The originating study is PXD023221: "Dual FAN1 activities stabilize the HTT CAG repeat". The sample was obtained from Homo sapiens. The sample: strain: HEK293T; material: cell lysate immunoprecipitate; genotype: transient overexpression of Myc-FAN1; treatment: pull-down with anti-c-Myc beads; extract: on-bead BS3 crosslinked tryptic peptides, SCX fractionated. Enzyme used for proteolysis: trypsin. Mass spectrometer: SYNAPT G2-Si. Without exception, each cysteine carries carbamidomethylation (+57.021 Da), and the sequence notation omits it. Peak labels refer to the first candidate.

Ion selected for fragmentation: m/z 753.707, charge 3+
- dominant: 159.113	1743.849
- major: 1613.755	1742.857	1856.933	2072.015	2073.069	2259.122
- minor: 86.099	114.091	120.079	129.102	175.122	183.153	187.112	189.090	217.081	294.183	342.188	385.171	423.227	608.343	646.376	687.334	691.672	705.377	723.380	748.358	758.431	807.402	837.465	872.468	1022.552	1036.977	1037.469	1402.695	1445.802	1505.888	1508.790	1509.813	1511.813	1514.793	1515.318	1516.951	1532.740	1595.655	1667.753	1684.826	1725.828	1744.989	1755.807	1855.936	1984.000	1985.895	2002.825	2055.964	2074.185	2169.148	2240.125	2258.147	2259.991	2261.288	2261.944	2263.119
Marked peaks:
m/z 294.183: y2
m/z 423.227: y3
m/z 608.343: y5
m/z 723.380: y6
m/z 1022.552: y8
m/z 1402.695: y11
m/z 1743.849: y14
m/z 1856.933: y15
m/z 187.112: b2
m/z 129.102: y1-H2O
m/z 1725.828: y14-H2O
m/z 2055.964: y17-NH3
m/z 385.171: b4-H2O
m/z 159.113: a2
m/z 2259.122: prec
m/z 342.188: internal PIM
m/z 86.099: imm(L/I)
m/z 120.079: imm(F)
Interpretation: SVSELPIMHQDWLN(deam)GKEFK
Match confidence: 55%
Next best: none of these, 45%
Observed mass: 2258.099 Da